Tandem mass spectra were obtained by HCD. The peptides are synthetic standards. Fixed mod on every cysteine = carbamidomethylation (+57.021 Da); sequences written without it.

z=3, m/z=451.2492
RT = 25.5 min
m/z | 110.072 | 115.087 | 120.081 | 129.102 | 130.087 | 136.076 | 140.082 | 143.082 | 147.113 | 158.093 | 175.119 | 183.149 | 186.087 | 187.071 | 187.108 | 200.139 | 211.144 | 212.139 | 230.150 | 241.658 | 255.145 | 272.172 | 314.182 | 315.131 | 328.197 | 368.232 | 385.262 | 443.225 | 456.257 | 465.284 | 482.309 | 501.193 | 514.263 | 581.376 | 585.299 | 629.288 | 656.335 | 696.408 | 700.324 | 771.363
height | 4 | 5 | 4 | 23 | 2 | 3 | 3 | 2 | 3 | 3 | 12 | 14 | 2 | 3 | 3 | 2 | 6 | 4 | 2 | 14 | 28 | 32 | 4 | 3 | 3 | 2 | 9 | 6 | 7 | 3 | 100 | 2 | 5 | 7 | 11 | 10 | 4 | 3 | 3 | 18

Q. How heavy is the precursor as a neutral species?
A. 1350.726 Da [(m/z − 1.00728) × 3].

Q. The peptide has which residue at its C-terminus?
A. R, that is, arginine.

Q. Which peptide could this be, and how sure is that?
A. AAKGGAEADVPLPR
Match confidence: confident, 99%

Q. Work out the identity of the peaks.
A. 115.087 = a2, 143.082 = b2, 158.093 = y1-NH3, 175.119 = y1, 183.149 = PL-CO internal, 186.087 = GGA internal, 187.071 = AD internal, 200.139 = AK internal, 211.144 = PL internal, 241.658 = y4++, 255.145 = y2-NH3, 272.172 = y2, 314.182 = AKGG internal, 315.131 = GGAE internal, 328.197 = b4, 368.232 = y3-NH3, 456.257 = b6, 465.284 = y4-NH3, 482.309 = y4, 581.376 = y5, 585.299 = b7, 656.335 = b8, 696.408 = y6, 771.363 = b9

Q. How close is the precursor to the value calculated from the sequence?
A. The error is +0.2 ppm, given a calculated m/z of 451.2491.

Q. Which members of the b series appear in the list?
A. b2, b4, b6, b7, b8 and b9.